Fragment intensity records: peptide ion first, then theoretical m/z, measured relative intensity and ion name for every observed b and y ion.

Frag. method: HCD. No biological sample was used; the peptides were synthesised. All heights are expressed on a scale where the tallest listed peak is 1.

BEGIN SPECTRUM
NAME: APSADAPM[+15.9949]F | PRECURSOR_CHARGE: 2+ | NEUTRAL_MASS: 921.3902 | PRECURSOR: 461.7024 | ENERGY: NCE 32
513.230 <1.000> "b6"
166.086 <0.670> "y1"
442.193 <0.330> "b5"
410.174 <0.240> "y3"
169.097 <0.120> "b2"
313.122 <0.110> "y2"
256.129 <0.080> "b3"
610.283 <0.050> "b7"
END SPECTRUM

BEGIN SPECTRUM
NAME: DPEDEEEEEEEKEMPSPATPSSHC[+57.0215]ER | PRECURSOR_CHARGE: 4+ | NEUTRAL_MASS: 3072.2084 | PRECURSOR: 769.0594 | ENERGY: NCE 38
872.368 <1.000> "y7"
775.315 <0.300> "y6"
342.130 <0.280> "b3"
213.087 <0.240> "b2"
436.688 <0.230> "y7++"
688.283 <0.200> "y5"
175.119 <0.170> "y1"
1141.505 <0.160> "y10"
601.251 <0.150> "y4"
457.157 <0.140> "b4"
973.416 <0.130> "y8"
464.192 <0.120> "y3"
487.211 <0.100> "y8++"
1044.453 <0.100> "y9"
301.129 <0.080> "y4++"
586.199 <0.080> "b5"
715.242 <0.070> "b6"
1325.590 <0.070> "y12"
571.256 <0.050> "y10++"
304.162 <0.040> "y2"
844.284 <0.040> "b7"
614.772 <0.030> "y11++"
663.299 <0.030> "y12++"
809.300 <0.030> "b13++"
1228.537 <0.030> "y11"
END SPECTRUM

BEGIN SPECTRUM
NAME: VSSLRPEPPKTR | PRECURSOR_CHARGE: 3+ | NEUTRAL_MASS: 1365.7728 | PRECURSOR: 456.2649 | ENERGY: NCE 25
634.359 <1.000> "y11++"
590.844 <0.560> "y10++"
299.687 <0.130> "y5++"
187.108 <0.070> "b2"
769.420 <0.070> "b7"
501.314 <0.040> "y4"
547.327 <0.040> "y9++"
598.367 <0.040> "y5"
490.785 <0.010> "y8++"
END SPECTRUM

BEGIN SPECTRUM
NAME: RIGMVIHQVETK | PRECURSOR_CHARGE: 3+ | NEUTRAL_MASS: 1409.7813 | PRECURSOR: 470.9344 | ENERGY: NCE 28
582.321 <1.000> "b10++"
468.266 <0.789> "b8++"
557.323 <0.750> "b5"
670.407 <0.750> "b6"
248.160 <0.635> "y2"
741.389 <0.461> "y6"
371.198 <0.423> "y6++"
517.800 <0.365> "b9++"
604.330 <0.365> "y5"
404.237 <0.327> "b7++"
147.113 <0.212> "y1"
458.254 <0.212> "b4"
807.466 <0.212> "b7"
632.845 <0.173> "b11++"
476.271 <0.154> "y4"
427.740 <0.096> "y7++"
854.473 <0.077> "y7"
377.203 <0.058> "y3"
477.274 <0.058> "y8++"
327.214 <0.038> "b3"
627.847 <0.038> "y11++"
935.524 <0.038> "b8"
END SPECTRUM

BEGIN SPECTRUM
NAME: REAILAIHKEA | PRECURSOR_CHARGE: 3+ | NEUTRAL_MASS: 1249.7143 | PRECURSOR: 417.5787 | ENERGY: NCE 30
470.272 <1.000> "b4"
357.188 <0.470> "b3"
484.251 <0.400> "y4"
583.356 <0.340> "b5"
654.393 <0.290> "b6"
347.193 <0.230> "y3"
668.373 <0.160> "y6"
242.629 <0.120> "y4++"
597.336 <0.120> "y5"
299.171 <0.110> "y5++"
334.690 <0.070> "y6++"
516.819 <0.070> "b9++"
767.477 <0.060> "b7"
286.151 <0.050> "b2"
391.232 <0.050> "y7++"
581.341 <0.040> "b10++"
781.457 <0.040> "y7"
292.182 <0.020> "b5++"
452.772 <0.020> "b8++"
327.700 <0.010> "b6++"
904.536 <0.010> "b8"
END SPECTRUM

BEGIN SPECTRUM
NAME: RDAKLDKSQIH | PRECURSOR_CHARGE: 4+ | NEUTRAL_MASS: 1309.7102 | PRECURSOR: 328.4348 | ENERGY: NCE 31
272.135 <1.000> "b2"
156.077 <0.880> "y1"
484.251 <0.230> "y4"
343.172 <0.180> "b3"
269.161 <0.140> "y2"
420.732 <0.140> "y7++"
364.190 <0.130> "y6++"
471.267 <0.120> "b4"
306.677 <0.100> "y5++"
727.373 <0.090> "y6"
612.346 <0.070> "y5"
347.201 <0.050> "y9+++"
292.679 <0.040> "b5++"
350.193 <0.040> "b6++"
484.780 <0.040> "y8++"
397.219 <0.030> "y3"
323.522 <0.020> "y8+++"
414.240 <0.020> "b7++"
699.378 <0.020> "b6"
236.137 <0.010> "b4++"
END SPECTRUM

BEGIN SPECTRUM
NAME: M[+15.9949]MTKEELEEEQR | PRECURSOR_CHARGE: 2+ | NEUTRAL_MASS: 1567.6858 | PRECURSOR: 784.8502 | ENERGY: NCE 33
1061.475 <1.000> "y8"
932.432 <0.622> "y7"
279.083 <0.527> "b2"
303.178 <0.419> "y2"
1189.570 <0.419> "y9"
1290.617 <0.419> "y10"
803.389 <0.392> "y6"
645.812 <0.351> "y10++"
690.305 <0.324> "y5"
595.288 <0.270> "y9++"
561.263 <0.257> "y4"
380.131 <0.230> "b3"
432.220 <0.176> "y3"
175.119 <0.149> "y1"
711.332 <0.122> "y11++"
637.268 <0.108> "b5"
766.311 <0.054> "b6"
508.226 <0.041> "b4"
879.395 <0.041> "b7"
1137.480 <0.041> "b9"
1266.523 <0.041> "b10"
1421.658 <0.041> "y11"
1008.438 <0.027> "b8"
END SPECTRUM

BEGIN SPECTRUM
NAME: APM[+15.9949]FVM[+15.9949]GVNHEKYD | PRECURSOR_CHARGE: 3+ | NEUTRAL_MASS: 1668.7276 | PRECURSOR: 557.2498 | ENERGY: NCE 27
751.326 <1.000> "y12++"
677.808 <0.909> "y11++"
169.097 <0.454> "b2"
604.274 <0.454> "y10++"
297.108 <0.364> "y2"
554.740 <0.364> "y9++"
805.348 <0.273> "y6"
134.045 <0.182> "y1"
346.156 <0.182> "y5++"
403.177 <0.182> "y6++"
425.203 <0.182> "y3"
554.246 <0.182> "y4"
562.269 <0.182> "b5"
687.321 <0.182> "b12++"
691.305 <0.182> "y5"
799.853 <0.182> "y13++"
316.133 <0.091> "b3"
481.222 <0.091> "y8++"
766.326 <0.091> "b7"
END SPECTRUM